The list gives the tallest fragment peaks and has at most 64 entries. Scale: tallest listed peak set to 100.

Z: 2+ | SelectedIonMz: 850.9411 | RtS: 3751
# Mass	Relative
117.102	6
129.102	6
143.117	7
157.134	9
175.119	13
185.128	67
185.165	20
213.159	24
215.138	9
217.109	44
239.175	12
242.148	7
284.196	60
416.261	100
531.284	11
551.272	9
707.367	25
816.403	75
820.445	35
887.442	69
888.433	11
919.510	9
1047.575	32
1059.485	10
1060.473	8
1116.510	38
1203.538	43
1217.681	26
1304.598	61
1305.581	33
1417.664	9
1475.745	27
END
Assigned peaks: 175.119 y1; 416.261 y4; 531.284 y5; 816.403 y8; 887.442 y9; 1059.485 y11; 1116.510 y12; 1203.538 y13; 1304.598 y14; 1417.664 y15; 185.128 b2; 284.196 b3; 157.134 a2; 185.165 int(VL-CO); 213.159 int(VL); 215.138 int(LT); 242.148 int(AAV)
Rank 1: IAVLTSGGDAPGMN(deam)AAVR [very high]
Chemical formula: C71H121N21O25S
Matched intensity: 68%
Cleavages seen: 11 of 17
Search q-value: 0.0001
From protein: ATP-dependent 6-phosphofructokinase (pfkA, Q8DTX6)
Protein positions: 4-21
Organism: Streptococcus mutans
Neutral mass: 1699.868 Da

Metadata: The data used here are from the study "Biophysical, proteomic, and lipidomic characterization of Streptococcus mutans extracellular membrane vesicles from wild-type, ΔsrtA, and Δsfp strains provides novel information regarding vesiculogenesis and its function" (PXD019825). Species sampled: Streptococcus mutans serotype C. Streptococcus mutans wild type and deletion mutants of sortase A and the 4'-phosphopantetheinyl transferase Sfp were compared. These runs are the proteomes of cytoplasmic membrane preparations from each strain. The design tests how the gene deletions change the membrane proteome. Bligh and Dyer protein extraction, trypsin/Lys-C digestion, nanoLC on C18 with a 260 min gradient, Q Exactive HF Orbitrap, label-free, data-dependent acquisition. Sample conditions: material: cytoplasmic membrane; medium: Terleckyj defined medium; genotype: srtA deletion. The digestion used trypsin. Instrument | Q Exactive HF.